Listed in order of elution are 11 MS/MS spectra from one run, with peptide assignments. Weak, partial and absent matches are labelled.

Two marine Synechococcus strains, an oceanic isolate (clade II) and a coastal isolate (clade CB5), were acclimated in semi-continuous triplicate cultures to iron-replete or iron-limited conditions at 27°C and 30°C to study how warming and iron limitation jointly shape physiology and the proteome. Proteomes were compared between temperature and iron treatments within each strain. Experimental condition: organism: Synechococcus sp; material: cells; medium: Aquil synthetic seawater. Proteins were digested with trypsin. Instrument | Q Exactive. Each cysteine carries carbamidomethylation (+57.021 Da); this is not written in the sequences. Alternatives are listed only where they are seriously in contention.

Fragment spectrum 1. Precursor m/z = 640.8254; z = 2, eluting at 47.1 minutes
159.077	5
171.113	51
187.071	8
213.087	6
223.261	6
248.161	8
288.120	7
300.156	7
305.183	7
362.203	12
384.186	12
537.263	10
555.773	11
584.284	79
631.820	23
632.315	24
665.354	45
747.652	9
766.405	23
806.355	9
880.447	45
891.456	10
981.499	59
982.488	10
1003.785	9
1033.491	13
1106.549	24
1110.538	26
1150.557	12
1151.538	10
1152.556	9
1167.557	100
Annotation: none made
Top hit: no confident match

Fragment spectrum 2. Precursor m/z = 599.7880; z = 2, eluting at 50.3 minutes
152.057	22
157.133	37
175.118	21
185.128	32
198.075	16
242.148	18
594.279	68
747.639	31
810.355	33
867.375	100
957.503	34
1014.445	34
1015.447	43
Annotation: {"175.12": "y1", "594.28": "y6", "810.36": "y8", "867.38": "y9", "1014.45": "y10", "185.13": "b2", "157.13": "a2", "1015.45": "y10+i"}
Top hit: LAFGSESSTSGR
Estimated confidence: probable
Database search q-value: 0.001

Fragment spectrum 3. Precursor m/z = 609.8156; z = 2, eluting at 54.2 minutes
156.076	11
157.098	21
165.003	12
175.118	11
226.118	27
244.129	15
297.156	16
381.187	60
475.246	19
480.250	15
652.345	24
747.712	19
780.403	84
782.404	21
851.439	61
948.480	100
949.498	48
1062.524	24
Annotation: {"175.12": "y1", "652.35": "y6", "780.40": "y8", "851.44": "y9", "948.48": "y10", "1062.52": "y11", "157.10": "b2", "226.12": "int(PAG)", "297.16": "int(PAGA)"}
Top hit: GVNPAGATGYGVR
Estimated confidence: confident
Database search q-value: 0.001

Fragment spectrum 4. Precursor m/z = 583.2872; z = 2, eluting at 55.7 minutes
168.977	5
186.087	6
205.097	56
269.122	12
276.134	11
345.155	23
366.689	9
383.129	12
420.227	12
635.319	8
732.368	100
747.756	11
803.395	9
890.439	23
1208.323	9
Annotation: {"420.23": "y3", "635.32": "y6", "732.37": "y7", "366.69": "y7^2", "890.44": "y9", "205.10": "b2", "276.13": "b3", "345.16": "b4-H2O"}
Top hit: FGASAPGGTCLK
Estimated confidence: confident
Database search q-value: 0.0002

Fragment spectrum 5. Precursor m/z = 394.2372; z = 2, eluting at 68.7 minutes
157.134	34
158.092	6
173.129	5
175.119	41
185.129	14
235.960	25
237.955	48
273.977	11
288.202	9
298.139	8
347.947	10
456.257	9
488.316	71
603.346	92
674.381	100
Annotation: {"175.12": "y1", "603.35": "y5", "674.38": "y6", "185.13": "b2", "158.09": "y1-NH3", "157.13": "a2"}
Top hit: LALVTDR
Estimated confidence: possible

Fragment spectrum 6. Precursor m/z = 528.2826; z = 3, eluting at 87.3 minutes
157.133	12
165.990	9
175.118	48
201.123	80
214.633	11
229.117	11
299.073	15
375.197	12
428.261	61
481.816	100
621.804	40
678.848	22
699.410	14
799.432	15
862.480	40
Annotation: {"175.12": "y1", "428.26": "y4", "214.63": "y4^2", "699.41": "y7", "862.48": "y8", "621.80": "y11^2", "157.13": "a2", "201.12": "int(TV)"}
Top hit: IAGVNHEYATVPGVR
Estimated confidence: probable
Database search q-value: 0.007

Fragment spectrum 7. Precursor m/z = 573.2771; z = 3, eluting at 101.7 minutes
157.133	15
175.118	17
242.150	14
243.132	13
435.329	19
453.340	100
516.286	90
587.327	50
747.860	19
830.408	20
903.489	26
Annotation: {"175.12": "y1", "516.29": "y5", "587.33": "y6", "830.41": "y8", "242.15": "b3", "157.13": "a2", "243.13": "int(EL)"}
Top hit: LAGELM[Oxidation]DAANEAGNAVR
Estimated confidence: probable
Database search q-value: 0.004

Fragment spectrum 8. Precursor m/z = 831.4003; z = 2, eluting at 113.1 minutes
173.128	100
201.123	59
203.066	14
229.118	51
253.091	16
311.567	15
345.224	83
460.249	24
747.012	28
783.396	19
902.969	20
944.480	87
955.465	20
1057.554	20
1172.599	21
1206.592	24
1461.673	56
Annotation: {"345.22": "y3", "460.25": "y4", "944.48": "y8", "1057.55": "y9", "1172.60": "y10", "1461.67": "y13", "201.12": "b2", "173.13": "a2", "203.07": "int(SD)", "229.12": "int(DI)"}
Top hit: SLSDSDINEQIDGLR
Estimated confidence: probable
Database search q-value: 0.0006

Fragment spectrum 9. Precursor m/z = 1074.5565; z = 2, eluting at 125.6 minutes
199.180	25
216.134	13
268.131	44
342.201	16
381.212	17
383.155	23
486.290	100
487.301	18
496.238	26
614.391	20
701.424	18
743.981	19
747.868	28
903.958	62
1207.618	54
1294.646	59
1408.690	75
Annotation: none made
Top hit: no reliable match

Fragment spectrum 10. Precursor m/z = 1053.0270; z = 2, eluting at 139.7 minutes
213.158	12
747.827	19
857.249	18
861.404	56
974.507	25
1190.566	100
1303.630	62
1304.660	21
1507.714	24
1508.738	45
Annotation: {"861.40": "y8", "974.51": "y9", "1190.57": "y11", "1303.63": "y12", "1507.71": "y14", "213.16": "b2"}
Top hit: VLQQEGFISEISEQGEGVR
Estimated confidence: probable
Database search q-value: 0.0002

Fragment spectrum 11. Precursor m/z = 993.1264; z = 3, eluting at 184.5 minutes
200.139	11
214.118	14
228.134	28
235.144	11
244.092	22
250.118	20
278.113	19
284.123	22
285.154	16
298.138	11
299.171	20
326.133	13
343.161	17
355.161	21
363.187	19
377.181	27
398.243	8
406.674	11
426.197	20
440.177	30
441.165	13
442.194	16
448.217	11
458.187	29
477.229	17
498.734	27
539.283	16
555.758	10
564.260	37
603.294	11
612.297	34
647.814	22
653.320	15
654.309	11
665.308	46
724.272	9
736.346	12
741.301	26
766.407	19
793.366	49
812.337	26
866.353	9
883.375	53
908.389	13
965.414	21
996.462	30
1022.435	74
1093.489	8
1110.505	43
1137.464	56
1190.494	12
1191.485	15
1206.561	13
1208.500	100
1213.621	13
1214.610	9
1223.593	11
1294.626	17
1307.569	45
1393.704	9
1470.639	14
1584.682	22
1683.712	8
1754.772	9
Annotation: none made
Top hit: none found